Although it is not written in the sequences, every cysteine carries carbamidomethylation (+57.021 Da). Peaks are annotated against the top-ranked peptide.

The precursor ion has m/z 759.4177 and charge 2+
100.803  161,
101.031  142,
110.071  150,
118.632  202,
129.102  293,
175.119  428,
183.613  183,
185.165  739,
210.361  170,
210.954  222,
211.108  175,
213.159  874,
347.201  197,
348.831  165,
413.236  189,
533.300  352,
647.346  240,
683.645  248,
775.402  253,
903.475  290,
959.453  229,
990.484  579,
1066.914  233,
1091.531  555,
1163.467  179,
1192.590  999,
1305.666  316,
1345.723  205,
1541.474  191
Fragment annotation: y1 at 175.119, y3 at 347.201, y5 at 533.300, y6 at 647.346, y7 at 775.402, y8 at 903.475, y9 at 990.484, y10 at 1091.531, y11 at 1192.590, y12 at 1305.666, b2 at 213.159, a2 at 185.165
Candidate: VIITTSQQNSVATR, probability 0.99
Mods: none; Chemical formula: C63H112N20O23; Calculated mass: 1516.8209 Da; Share of listed intensity explained: 64%; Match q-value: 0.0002; Protein's organism: Marchantia polymorpha

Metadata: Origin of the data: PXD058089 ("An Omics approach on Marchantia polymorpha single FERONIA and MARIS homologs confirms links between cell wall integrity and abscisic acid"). The sample was prepared from Marchantia polymorpha. Sample conditions: run type: fraction series; material: thallus with rhizoids; pooled conditions: Tak-1, Tak-2, Mpfer-1, Mpmri-1; extract: strong cation exchange fractionation; fraction: SCX fraction 6. The sample was digested using trypsin. How were the spectra acquired? On Q Exactive Plus, using HCD.